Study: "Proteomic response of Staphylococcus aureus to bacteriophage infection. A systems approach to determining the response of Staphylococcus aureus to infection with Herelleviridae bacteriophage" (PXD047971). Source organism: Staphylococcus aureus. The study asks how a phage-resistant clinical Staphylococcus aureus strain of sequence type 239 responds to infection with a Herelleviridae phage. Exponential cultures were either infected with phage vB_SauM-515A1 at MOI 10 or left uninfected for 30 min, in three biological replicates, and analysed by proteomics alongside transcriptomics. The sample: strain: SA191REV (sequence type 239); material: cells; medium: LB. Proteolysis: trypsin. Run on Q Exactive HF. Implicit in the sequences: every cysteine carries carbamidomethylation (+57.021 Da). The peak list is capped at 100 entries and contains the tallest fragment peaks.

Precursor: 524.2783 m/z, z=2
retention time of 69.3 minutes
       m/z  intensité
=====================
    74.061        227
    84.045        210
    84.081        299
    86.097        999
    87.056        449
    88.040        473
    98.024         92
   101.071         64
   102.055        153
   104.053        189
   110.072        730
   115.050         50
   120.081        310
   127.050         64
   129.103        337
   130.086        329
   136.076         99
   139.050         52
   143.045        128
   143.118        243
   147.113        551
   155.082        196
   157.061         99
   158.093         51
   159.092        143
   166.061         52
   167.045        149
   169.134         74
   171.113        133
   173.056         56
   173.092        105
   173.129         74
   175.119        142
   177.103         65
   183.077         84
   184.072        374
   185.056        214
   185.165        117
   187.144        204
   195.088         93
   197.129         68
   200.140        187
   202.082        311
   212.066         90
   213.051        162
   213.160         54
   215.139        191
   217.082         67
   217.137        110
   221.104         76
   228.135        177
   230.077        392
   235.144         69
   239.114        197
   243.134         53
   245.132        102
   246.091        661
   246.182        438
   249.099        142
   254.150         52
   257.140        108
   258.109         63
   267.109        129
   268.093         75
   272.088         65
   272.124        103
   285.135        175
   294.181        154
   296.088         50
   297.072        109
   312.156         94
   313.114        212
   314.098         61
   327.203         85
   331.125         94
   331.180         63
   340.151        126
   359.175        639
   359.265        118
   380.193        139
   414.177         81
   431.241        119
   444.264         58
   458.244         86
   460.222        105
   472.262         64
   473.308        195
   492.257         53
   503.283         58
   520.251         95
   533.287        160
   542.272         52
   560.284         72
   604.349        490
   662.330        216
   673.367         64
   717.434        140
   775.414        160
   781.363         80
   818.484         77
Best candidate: NDTIMNIVK (very high, 99%)
Chemical formula: C44H78N12O15S; Calculated mass: 1046.5430 Da; Explained intensity: 44%; Bond coverage: 7 of 8; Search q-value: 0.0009; From protein: Ribitol-5-phosphate cytidylyltransferase 1 (tarI1, Q99WW8); Protein positions: 85-93; Residues whose order the peaks leave open: N1-D2
Fragment matches:
mz,ion
147.113,y1+
246.182,y2+
359.265,y3+
473.308,y4+
604.349,y5+
717.434,y6+
818.484,y7+
230.077,b2+
331.125,b3+
129.103,y1-H2O+
130.086,y1-NH3+
212.066,b2-H2O+
213.051,b2-NH3+
313.114,b3-H2O+
314.098,b3-NH3+
87.056,a1+
202.082,a2+
327.203,int NIV
359.175,int IMN
458.244,int MNIV
460.222,int TIMN
472.262,int IMNI
74.061,Imm-T
84.081,Imm-K-NH3
86.097,Imm-L/I
88.040,Imm-D
104.053,Imm-M